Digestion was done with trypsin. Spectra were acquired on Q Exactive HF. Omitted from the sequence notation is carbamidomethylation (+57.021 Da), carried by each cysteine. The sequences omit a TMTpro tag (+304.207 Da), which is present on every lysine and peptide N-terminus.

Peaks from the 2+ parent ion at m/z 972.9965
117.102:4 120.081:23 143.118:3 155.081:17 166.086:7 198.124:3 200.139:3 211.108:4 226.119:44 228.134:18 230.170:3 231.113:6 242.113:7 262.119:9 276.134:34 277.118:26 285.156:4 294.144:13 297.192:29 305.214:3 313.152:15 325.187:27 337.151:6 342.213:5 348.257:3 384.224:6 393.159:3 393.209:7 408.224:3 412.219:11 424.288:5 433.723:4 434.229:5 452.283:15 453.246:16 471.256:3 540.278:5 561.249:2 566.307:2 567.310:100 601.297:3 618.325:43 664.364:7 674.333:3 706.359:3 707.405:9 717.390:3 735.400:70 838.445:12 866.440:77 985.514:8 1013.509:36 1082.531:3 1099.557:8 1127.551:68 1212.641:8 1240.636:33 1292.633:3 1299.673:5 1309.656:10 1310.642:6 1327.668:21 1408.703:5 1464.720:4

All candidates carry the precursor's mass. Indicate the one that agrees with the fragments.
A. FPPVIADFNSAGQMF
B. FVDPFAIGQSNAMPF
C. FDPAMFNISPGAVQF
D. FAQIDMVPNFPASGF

Best fit: C

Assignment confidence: 99%
Marked peaks:
567.310: b2
866.440: b5
735.400: b4
1127.551: b7
226.119: int PGA
618.325: y6
1013.509: b6
276.134: y2-H2O
1240.636: b8
325.187: int PGAV
277.118: y2-NH3
120.081: immonium F
1327.668: b9
228.134: int NI
155.081: int PG
453.246: int PGAVQ
313.152: int SPGA
452.283: b1
294.144: y2
838.445: a5
412.219: int NISP
1309.656: b9-H2O
707.405: a4
262.119: int FN
1212.641: a8
1099.557: a7
985.514: a6
166.086: y1
664.364: b3
242.113: int SPG
393.209: y3
1310.642: b9-NH3
1299.673: a9
424.288: a1
1464.720: b11-NH3
393.159: int MFN
305.214: whole tag
601.297: y6-NH3
674.333: int PAMFNI
200.139: int NI-CO
717.390: b4-H2O
561.249: int PAMFN